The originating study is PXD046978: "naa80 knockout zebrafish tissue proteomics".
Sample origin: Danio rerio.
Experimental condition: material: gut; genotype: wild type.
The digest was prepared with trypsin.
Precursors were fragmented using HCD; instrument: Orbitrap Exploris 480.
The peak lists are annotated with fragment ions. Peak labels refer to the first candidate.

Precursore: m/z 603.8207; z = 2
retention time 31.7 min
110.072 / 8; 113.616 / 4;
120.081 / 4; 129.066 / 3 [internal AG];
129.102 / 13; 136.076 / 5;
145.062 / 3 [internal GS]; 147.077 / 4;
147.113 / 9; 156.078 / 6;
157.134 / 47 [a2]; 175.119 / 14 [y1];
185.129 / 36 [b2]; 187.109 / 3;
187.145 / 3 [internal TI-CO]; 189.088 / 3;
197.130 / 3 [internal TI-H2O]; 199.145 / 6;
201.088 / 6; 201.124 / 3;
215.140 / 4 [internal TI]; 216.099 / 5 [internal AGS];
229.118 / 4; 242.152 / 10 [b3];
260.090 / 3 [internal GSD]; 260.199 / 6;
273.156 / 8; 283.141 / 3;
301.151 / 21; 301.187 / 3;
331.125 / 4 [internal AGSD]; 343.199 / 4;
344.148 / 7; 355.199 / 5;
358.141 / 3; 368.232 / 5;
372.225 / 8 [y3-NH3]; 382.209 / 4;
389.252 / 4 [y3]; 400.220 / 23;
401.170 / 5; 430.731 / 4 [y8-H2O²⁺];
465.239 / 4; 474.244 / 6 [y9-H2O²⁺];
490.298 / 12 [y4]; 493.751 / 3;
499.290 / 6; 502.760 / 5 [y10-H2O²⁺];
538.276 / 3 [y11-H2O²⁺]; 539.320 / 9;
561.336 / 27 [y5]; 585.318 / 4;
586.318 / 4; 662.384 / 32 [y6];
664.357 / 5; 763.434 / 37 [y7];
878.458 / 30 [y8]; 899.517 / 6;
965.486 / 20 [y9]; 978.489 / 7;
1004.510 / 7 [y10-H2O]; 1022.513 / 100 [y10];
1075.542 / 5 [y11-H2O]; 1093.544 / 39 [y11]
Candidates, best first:
* LAGSDTTATTIR	99%
Modifications: none
Chemical formula: C49H87N15O20
Calculated mass: 1205.6252 Da
Mass error: +1.4 ppm
Share of listed intensity explained: 68%
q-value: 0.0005
Precursor neutral mass: 1205.627 Da
Peptide ends: one end was not made by the enzyme
Order taken from the database: T10-I11